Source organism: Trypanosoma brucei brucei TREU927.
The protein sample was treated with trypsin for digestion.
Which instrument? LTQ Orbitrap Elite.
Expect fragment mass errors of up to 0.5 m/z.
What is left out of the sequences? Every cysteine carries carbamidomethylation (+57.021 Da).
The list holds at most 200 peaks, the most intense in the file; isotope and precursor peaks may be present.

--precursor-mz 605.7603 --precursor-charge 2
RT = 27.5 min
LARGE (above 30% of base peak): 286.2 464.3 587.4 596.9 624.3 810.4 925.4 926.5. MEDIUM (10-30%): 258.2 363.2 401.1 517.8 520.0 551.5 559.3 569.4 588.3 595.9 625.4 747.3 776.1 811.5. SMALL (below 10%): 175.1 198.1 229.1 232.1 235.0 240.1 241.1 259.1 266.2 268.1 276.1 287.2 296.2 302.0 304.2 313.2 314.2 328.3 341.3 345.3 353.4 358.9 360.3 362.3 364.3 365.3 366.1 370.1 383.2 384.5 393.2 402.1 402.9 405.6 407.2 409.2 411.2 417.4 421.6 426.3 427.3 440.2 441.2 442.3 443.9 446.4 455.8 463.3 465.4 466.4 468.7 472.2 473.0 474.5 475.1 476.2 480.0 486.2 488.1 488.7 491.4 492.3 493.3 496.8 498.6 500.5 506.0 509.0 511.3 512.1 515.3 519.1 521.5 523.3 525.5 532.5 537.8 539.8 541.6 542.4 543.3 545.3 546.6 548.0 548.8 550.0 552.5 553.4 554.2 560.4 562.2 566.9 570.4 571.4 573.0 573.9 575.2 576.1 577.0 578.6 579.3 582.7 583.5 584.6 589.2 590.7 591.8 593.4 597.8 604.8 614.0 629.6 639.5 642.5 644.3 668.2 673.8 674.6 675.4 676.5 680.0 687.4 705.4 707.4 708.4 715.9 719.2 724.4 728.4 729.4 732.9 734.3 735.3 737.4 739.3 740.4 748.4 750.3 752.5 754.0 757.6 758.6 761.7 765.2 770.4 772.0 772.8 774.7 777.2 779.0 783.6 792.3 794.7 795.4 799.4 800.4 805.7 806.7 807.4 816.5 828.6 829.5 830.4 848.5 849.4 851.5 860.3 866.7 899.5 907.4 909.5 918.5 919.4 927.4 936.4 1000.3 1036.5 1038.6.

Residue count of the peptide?
10 residues long.

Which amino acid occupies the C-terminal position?
Residue: arginine (R).

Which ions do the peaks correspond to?
a3+ or y2-H2O+ = 258.2, b3-H2O+ = 268.1, y2+ = 276.1, b3+ = 286.2, y3+ = 363.2, y3+ M+1 = 364.3, b4-H2O+ = 383.2, b4+ = 401.1, b4+ M+1 = 402.1, y4+ = 464.3, y4+ M+1 = 465.4, y8++ = 520.0, a5+ = 559.3, b5-H2O+ = 569.4, b5+ = 587.4, b5+ M+1 = 588.3, precursor-H2O++ = 596.9, y5+ = 624.3, y5+ M+1 = 625.4, b6+ = 747.3, b6+ M+1 = 748.4, y6-H2O+ = 792.3, y6+ = 810.4, y6+ M+1 = 811.5, y7+ = 925.4, y7+ M+1 = 926.5

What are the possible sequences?
1) DGIDWCTSTR 99%

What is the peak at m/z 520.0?
The peak at m/z 520.0 is the ion y8++, which here means the last 8 residues (IDWCTSTR), charge 2+.